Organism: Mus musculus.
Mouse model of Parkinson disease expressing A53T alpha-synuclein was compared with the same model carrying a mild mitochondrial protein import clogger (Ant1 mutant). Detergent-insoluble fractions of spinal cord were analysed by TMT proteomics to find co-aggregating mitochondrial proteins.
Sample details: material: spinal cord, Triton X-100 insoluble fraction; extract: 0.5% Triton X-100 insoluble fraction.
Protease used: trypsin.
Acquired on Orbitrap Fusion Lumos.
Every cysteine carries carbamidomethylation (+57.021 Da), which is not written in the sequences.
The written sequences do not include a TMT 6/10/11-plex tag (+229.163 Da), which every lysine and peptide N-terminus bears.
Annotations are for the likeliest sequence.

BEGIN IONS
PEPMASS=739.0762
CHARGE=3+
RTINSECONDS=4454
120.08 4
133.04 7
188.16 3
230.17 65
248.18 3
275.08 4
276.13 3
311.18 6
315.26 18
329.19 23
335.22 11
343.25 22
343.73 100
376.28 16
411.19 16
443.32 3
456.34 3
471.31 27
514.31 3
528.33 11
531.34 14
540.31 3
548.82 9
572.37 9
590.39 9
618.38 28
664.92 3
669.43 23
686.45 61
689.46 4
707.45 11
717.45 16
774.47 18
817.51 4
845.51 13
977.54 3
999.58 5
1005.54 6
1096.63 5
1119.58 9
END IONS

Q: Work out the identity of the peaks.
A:
376.28,y1
686.45,y4
343.73,y4(2+)
999.58,y7
1096.63,y8
548.82,y8(2+)
343.25,b1
471.31,b2
618.38,b3
717.45,b4
774.47,b5
845.51,b6
1005.54,b7
1119.58,b8
572.37,y3-NH3
669.43,y4-NH3
335.22,y4-NH3(2+)
540.31,y8-NH3(2+)
315.26,a1
443.32,a2
590.39,a3
689.46,a4
817.51,a6
977.54,a7
275.08,CN internal
276.13,QF internal
311.18,PGR internal
411.19,PPTD internal
120.08,immonium F
133.04,immonium C(cam)
230.17,intact tag

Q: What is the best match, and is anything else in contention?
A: IQFVGACNPPTDPGRK
Match probability: 99%
Could also be: none

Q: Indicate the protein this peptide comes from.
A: Cytoplasmic dynein 1 heavy chain 1 (Dync1h1, Q9JHU4), residues 2704 to 2719.

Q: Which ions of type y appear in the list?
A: y1, y4, y7 and y8.

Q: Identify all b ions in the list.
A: b1, b2, b3, b4, b5, b6, b7 and b8.

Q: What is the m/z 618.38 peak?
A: Assignment for m/z 618.38: b3, i.e. the first 3 residues (IQF), charge 1+.